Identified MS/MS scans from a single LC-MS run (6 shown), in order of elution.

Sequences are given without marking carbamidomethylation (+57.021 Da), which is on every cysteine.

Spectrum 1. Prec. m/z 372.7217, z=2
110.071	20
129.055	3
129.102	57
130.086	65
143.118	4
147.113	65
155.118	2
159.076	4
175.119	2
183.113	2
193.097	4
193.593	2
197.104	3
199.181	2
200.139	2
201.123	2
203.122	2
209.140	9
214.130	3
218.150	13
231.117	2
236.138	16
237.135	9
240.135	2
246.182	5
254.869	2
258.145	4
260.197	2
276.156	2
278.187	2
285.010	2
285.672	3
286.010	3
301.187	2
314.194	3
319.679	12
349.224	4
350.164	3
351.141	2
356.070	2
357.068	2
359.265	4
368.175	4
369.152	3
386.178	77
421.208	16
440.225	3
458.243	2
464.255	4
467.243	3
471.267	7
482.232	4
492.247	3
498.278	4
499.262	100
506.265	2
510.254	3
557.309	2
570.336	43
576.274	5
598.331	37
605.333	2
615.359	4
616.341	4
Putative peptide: GRGDLVK
ID confidence: 85%
Monoisotopic mass: 743.4290 Da; Precursor mass error: -0.2 ppm; Protein's organism: Dehalobacter restrictus
Ions assigned:
110.071	20	?
129.055	3	?
129.102	57	y1-18
130.086	65	y1-17
143.118	4	?
147.113	65	y1
155.118	2	?
159.076	4	?
175.119	2	?
183.113	2	?
193.097	4	?
193.593	2	b4^2
197.104	3	b2-17
199.181	2	?
200.139	2	?
201.123	2	?
203.122	2	?
209.140	9	?
214.130	3	b2
218.150	13	?
231.117	2	?
236.138	16	?
237.135	9	?
240.135	2	?
246.182	5	y2
254.869	2	?
258.145	4	?
260.197	2	?
276.156	2	?
278.187	2	?
285.010	2	?
285.672	3	?
286.010	3	?
301.187	2	?
314.194	3	?
319.679	12	?
349.224	4	?
350.164	3	?
351.141	2	?
356.070	2	?
357.068	2	?
359.265	4	y3
368.175	4	?
369.152	3	b4-17
386.178	77	b4
421.208	16	?
440.225	3	?
458.243	2	?
464.255	4	?
467.243	3	?
471.267	7	a5
482.232	4	b5-17
492.247	3	?
498.278	4	?
499.262	100	b5
506.265	2	?
510.254	3	?
557.309	2	?
570.336	43	a6
576.274	5	?
598.331	37	b6
605.333	2	?
615.359	4	?
616.341	4	?

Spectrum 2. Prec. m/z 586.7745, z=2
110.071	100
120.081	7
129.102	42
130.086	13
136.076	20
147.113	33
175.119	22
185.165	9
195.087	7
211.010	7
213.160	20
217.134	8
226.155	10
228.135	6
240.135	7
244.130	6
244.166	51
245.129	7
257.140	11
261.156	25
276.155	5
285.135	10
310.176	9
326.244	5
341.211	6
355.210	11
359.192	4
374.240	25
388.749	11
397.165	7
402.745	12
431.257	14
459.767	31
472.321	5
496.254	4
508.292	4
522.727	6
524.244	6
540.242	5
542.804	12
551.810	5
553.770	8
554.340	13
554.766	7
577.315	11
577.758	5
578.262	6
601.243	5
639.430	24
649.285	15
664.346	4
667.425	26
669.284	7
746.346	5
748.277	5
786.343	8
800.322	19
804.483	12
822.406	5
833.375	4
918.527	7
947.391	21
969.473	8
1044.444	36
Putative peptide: KPFMEYSDR
ID confidence: 99%
Monoisotopic mass: 1171.5332 Da; Precursor mass error: +1.1 ppm; Protein's organism: Dehalobacter restrictus
Ions assigned:
110.071	100	?
120.081	7	Imm-F
129.102	42	?
130.086	13	?
136.076	20	Imm-Y
147.113	33	?
175.119	22	y1
185.165	9	?
195.087	7	?
211.010	7	?
213.160	20	?
217.134	8	?
226.155	10	b2
228.135	6	?
240.135	7	?
244.130	6	?
244.166	51	?
245.129	7	?
257.140	11	?
261.156	25	?
276.155	5	?
285.135	10	?
310.176	9	?
326.244	5	?
341.211	6	?
355.210	11	b3-18
359.192	4	?
374.240	25	?
388.749	11	?
397.165	7	?
402.745	12	?
431.257	14	?
459.767	31	?
472.321	5	?
496.254	4	?
508.292	4	?
522.727	6	y8^2
524.244	6	?
540.242	5	y4
542.804	12	?
551.810	5	?
553.770	8	?
554.340	13	?
554.766	7	?
577.315	11	?
577.758	5	?
578.262	6	precursor-17^2
601.243	5	?
639.430	24	?
649.285	15	?
664.346	4	?
667.425	26	?
669.284	7	y5
746.346	5	?
748.277	5	?
786.343	8	?
800.322	19	y6
804.483	12	?
822.406	5	?
833.375	4	?
918.527	7	?
947.391	21	y7
969.473	8	?
1044.444	36	y8

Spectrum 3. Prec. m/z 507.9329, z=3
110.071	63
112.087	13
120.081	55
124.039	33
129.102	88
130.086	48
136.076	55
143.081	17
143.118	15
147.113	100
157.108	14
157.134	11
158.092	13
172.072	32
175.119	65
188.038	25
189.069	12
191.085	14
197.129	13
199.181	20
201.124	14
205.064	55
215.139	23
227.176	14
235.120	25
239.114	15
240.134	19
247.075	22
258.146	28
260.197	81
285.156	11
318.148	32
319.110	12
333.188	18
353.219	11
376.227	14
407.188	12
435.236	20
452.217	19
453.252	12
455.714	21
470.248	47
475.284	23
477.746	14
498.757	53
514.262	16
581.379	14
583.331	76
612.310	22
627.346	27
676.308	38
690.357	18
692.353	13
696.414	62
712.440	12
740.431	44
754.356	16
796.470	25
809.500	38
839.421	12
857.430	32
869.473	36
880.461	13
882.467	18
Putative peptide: GNLILTPHPGEM(+15.99)AR
ID confidence: 90%
Monoisotopic mass: 1520.7769 Da; Precursor mass error: -0.1 ppm; Protein's organism: Dehalobacter restrictus
Ions assigned:
110.071	63	Imm-H
112.087	13	Imm-R-17
120.081	55	?
124.039	33	?
129.102	88	?
130.086	48	?
136.076	55	?
143.081	17	?
143.118	15	?
147.113	100	?
157.108	14	y1-18
157.134	11	?
158.092	13	y1-17
172.072	32	b2
175.119	65	y1
188.038	25	?
189.069	12	?
191.085	14	?
197.129	13	?
199.181	20	?
201.124	14	?
205.064	55	?
215.139	23	?
227.176	14	?
235.120	25	?
239.114	15	?
240.134	19	?
247.075	22	?
258.146	28	?
260.197	81	?
285.156	11	b3
318.148	32	?
319.110	12	?
333.188	18	?
353.219	11	?
376.227	14	?
407.188	12	y7^2
435.236	20	?
452.217	19	?
453.252	12	?
455.714	21	y8^2
470.248	47	?
475.284	23	?
477.746	14	?
498.757	53	?
514.262	16	?
581.379	14	?
583.331	76	?
612.310	22	y6-64
627.346	27	?
676.308	38	y6
690.357	18	?
692.353	13	?
696.414	62	?
712.440	12	?
740.431	44	?
754.356	16	?
796.470	25	?
809.500	38	?
839.421	12	?
857.430	32	?
869.473	36	?
880.461	13	?
882.467	18	?

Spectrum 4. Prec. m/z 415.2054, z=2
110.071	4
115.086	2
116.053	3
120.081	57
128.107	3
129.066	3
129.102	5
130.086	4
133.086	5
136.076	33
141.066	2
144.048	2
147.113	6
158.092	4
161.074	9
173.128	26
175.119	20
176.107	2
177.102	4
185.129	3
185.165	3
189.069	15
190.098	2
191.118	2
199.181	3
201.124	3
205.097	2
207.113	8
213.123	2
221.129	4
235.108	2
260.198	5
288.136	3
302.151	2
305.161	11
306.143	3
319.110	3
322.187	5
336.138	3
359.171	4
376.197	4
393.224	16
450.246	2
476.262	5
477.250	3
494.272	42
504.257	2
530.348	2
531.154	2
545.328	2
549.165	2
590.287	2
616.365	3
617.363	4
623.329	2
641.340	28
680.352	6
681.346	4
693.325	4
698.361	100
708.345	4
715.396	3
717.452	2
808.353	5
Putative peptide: MGFTAFR
ID confidence: 99%
Monoisotopic mass: 828.3952 Da; Precursor mass error: +1.2 ppm; Protein's organism: Dehalobacter restrictus
Ions assigned:
110.071	4	?
115.086	2	?
116.053	3	?
120.081	57	Imm-F
128.107	3	?
129.066	3	?
129.102	5	?
130.086	4	?
133.086	5	?
136.076	33	?
141.066	2	?
144.048	2	?
147.113	6	?
158.092	4	y1-17
161.074	9	a2
173.128	26	?
175.119	20	y1
176.107	2	?
177.102	4	internal GF-28
185.129	3	?
185.165	3	?
189.069	15	b2
190.098	2	?
191.118	2	?
199.181	3	?
201.124	3	?
205.097	2	internal GF
207.113	8	?
213.123	2	?
221.129	4	?
235.108	2	?
260.198	5	?
288.136	3	internal GFT-18
302.151	2	?
305.161	11	y2-17
306.143	3	internal GFT
319.110	3	?
322.187	5	y2
336.138	3	b3
359.171	4	?
376.197	4	y3-17
393.224	16	y3
450.246	2	?
476.262	5	y4-18
477.250	3	y4-17
494.272	42	y4
504.257	2	?
530.348	2	?
531.154	2	?
545.328	2	?
549.165	2	?
590.287	2	?
616.365	3	?
617.363	4	?
623.329	2	y5-18
641.340	28	y5
680.352	6	y6-18
681.346	4	?
693.325	4	?
698.361	100	y6
708.345	4	?
715.396	3	?
717.452	2	?
808.353	5	?

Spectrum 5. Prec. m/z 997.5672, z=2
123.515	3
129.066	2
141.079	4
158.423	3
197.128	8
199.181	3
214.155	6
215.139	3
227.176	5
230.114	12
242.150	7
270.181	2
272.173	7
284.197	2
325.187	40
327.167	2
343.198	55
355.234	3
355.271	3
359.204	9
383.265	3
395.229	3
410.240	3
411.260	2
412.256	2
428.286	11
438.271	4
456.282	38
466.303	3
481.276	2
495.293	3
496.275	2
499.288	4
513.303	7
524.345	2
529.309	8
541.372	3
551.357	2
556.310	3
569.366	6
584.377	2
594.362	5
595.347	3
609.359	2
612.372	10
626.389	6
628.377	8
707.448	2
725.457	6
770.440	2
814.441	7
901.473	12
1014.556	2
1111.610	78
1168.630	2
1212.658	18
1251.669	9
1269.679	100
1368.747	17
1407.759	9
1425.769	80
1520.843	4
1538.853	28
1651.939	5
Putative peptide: ITQIIGVGTPISGEVGLSPR
ID confidence: 99%
Monoisotopic mass: 1993.1208 Da; Precursor mass error: -0.5 ppm; Protein's organism: Dehalobacter restrictus
Ions assigned:
123.515	3	?
129.066	2	?
141.079	4	?
158.423	3	?
197.128	8	b2-18
199.181	3	internal II-28
214.155	6	internal QI-28
215.139	3	b2
227.176	5	internal II
230.114	12	internal TQ
242.150	7	internal QI
270.181	2	internal IGV
272.173	7	y2
284.197	2	internal IIG
325.187	40	b3-18
327.167	2	?
343.198	55	b3
355.234	3	internal QII
355.271	3	?
359.204	9	y3
383.265	3	internal IIGV
395.229	3	?
410.240	3	?
411.260	2	?
412.256	2	internal QIIG
428.286	11	a4
438.271	4	b4-18
456.282	38	b4
466.303	3	?
481.276	2	?
495.293	3	?
496.275	2	?
499.288	4	?
513.303	7	?
524.345	2	?
529.309	8	y5
541.372	3	a5
551.357	2	b5-18
556.310	3	y11^2
569.366	6	b5
584.377	2	?
594.362	5	?
595.347	3	?
609.359	2	b6-17
612.372	10	?
626.389	6	b6
628.377	8	y6
707.448	2	b7-18
725.457	6	b7
770.440	2	?
814.441	7	y8
901.473	12	y9
1014.556	2	y10
1111.610	78	y11
1168.630	2	?
1212.658	18	y12
1251.669	9	y13-18
1269.679	100	y13
1368.747	17	y14
1407.759	9	y15-18
1425.769	80	y15
1520.843	4	y16-18
1538.853	28	y16
1651.939	5	y17

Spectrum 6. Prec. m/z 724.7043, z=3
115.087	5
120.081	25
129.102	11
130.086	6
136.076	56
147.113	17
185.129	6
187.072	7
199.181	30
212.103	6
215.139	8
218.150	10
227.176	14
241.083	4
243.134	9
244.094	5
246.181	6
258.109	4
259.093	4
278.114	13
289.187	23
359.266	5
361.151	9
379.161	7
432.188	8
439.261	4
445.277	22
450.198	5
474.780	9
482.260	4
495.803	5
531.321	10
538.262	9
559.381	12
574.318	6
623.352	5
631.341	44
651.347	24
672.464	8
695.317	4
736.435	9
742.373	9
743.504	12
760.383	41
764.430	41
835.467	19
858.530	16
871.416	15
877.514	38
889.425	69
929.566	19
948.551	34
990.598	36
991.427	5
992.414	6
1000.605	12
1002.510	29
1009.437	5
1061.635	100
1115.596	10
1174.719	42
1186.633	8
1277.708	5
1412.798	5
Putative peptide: YNTAPNSFGGYAADALSLLVK
ID confidence: 99%
Monoisotopic mass: 2171.0899 Da; Precursor mass error: +0.5 ppm; Protein's organism: Dehalobacter restrictus
Ions assigned:
115.087	5	?
120.081	25	Imm-F
129.102	11	y1-18
130.086	6	y1-17
136.076	56	Imm-Y
147.113	17	y1
185.129	6	?
187.072	7	?
199.181	30	?
212.103	6	?
215.139	8	?
218.150	10	?
227.176	14	?
241.083	4	?
243.134	9	?
244.094	5	?
246.181	6	y2
258.109	4	internal AAD
259.093	4	?
278.114	13	b2
289.187	23	?
359.266	5	y3
361.151	9	b3-18
379.161	7	b3
432.188	8	b4-18
439.261	4	?
445.277	22	?
450.198	5	b4
474.780	9	?
482.260	4	?
495.803	5	?
531.321	10	?
538.262	9	?
559.381	12	y5
574.318	6	?
623.352	5	?
631.341	44	?
651.347	24	?
672.464	8	y6
695.317	4	?
736.435	9	?
742.373	9	?
743.504	12	y7
760.383	41	?
764.430	41	?
835.467	19	?
858.530	16	y8
871.416	15	?
877.514	38	?
889.425	69	?
929.566	19	y9
948.551	34	?
990.598	36	?
991.427	5	b10-18
992.414	6	b10-17
1000.605	12	y10
1002.510	29	?
1009.437	5	b10
1061.635	100	?
1115.596	10	?
1174.719	42	?
1186.633	8	?
1277.708	5	y13
1412.798	5	?

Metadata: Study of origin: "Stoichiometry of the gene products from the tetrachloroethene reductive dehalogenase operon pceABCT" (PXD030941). Sample from Dehalobacter restrictus. The proteins had been digested by trypsin. These are HCD spectra acquired on Orbitrap Exploris 480.